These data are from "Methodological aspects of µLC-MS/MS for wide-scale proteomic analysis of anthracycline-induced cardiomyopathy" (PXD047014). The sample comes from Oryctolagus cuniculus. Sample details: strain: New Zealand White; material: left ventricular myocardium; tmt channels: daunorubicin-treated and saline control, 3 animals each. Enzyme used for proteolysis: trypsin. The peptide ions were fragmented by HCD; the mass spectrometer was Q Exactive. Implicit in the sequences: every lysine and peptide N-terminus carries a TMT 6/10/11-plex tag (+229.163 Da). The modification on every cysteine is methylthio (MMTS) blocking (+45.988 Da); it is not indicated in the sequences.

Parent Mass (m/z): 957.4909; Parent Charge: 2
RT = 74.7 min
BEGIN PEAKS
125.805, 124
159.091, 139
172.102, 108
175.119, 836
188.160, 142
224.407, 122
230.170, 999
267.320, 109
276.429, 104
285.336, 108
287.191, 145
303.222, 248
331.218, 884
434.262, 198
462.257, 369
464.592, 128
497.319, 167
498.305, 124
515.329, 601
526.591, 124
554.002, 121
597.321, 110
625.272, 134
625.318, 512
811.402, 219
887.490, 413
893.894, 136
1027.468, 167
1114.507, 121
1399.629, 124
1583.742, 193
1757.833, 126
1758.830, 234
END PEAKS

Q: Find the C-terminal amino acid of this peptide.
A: That is arginine (R).

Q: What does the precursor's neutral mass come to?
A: Applying (m/z − 1.00728) × 2 yields 1912.967 Da.

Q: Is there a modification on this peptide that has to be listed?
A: Nope.

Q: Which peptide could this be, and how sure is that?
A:
* TMYWTDSGLDQIVR	confident

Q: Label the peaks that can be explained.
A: 159.091 [imm(W)] | 175.119 [y1] | 230.170 [tag ion] | 303.222 [a1] | 331.218 [b1] | 434.262 [a2] | 462.257 [b2] | 497.319 [y4-H2O] | 498.305 [y4-NH3] | 515.329 [y4] | 597.321 [a3] | 625.318 [b3] | 811.402 [b4] | 887.490 [y8] | 1027.468 [b6] | 1114.507 [b7] | 1399.629 [b10] | 1583.742 [y13]

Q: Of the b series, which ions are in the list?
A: b1, b2, b3, b4, b6, b7 and b10.

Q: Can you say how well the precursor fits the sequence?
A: The theoretical m/z is 957.4851, which gives an error of +6.1 ppm.